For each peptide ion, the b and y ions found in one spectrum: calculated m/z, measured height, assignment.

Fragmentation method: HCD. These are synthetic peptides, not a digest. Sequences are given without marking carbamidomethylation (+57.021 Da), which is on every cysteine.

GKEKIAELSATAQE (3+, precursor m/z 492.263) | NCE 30
148.060   100 y1
186.124   2 b2
276.119   15 y2
315.166   3 b3
347.156   2 y3
378.716   3 b7^2
435.258   7 b8^2
443.261   7 b4
478.774   12 b9^2
514.293   29 b10^2
564.817   29 b11^2
600.335   18 b12^2
627.382   7 b6
664.364   11 b13^2
756.425   14 b7
869.509   13 b8
956.541   6 b9
1027.578   11 b10
1128.626   3 b11
1199.663   5 b12

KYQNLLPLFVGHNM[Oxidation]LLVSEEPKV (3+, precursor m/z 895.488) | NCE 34
118.086   4 y1
246.181   25 y2
292.166   9 b2
343.234   100 y3
420.224   13 b3
534.267   5 b4
601.319   4 y5
647.351   18 b5
688.351   19 y6
734.877   8 y13^2
760.435   41 b6
762.920   8 b13^2
784.411   6 y14^2
787.420   15 y7
836.437   13 b14^2
892.979   11 b15^2
900.504   11 y8
949.521   11 b16^2
963.014   22 y17^2
970.572   13 b8
999.056   6 b17^2
1019.556   11 y18^2
1107.093   6 b19^2
1117.641   7 b9
1273.730   5 b11
1274.666   8 y11

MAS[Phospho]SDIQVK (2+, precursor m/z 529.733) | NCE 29
147.113   66 y1
203.085   84 b2
244.166   5 y4^2
246.181   38 y2
370.083   20 b3
374.240   36 y3
464.213   8 y8^2
487.324   55 y4
572.142   14 b5
602.351   51 y5
689.383   61 y6
856.381   100 y7
927.418   25 y8